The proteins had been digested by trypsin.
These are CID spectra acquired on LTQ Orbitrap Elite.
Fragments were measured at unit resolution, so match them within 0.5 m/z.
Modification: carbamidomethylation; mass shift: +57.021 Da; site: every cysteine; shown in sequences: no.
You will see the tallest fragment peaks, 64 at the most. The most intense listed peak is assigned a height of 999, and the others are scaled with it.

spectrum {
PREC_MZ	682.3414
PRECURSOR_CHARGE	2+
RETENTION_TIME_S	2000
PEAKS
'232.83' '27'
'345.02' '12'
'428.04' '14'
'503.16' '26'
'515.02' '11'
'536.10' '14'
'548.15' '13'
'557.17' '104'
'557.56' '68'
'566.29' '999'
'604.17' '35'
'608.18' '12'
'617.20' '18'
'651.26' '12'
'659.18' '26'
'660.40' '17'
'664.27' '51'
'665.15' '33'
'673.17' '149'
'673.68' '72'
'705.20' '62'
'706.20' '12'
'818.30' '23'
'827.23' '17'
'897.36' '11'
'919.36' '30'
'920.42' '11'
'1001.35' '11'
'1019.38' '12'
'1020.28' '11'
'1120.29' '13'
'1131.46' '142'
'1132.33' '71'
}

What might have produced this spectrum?
- MTPDTLTTGTTPK | 99%

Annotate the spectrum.
345.02  y3
503.16  y5
604.17  y6
705.20  y7
818.30  y8
919.36  y9
1131.46  y11
566.29  y11^2+
232.83  b2
659.18  b6
557.17  y11-H2O^2+
1001.35  b10-H2O
673.17  precursor-H2O^2+
706.20  y7 isotope
920.42  y9 isotope
1132.33  y11 isotope

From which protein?
LysM peptidoglycan-binding domain-containing protein (ELI03_08265, A0A4V2IJ02, Rhizobium leguminosarum), residues 164 to 176; number of other genes with the same peptide: 3.

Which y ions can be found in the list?
y3, y5, y6, y7, y8, y9 and y11.

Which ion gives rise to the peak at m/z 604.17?
You are looking at y6 at m/z 604.17, which corresponds to the last 6 residues (TGTTPK), charge 1+.

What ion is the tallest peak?
You are looking at y11^2+ at m/z 566.29, which corresponds to the last 11 residues (PDTLTTGTTPK), charge 2+.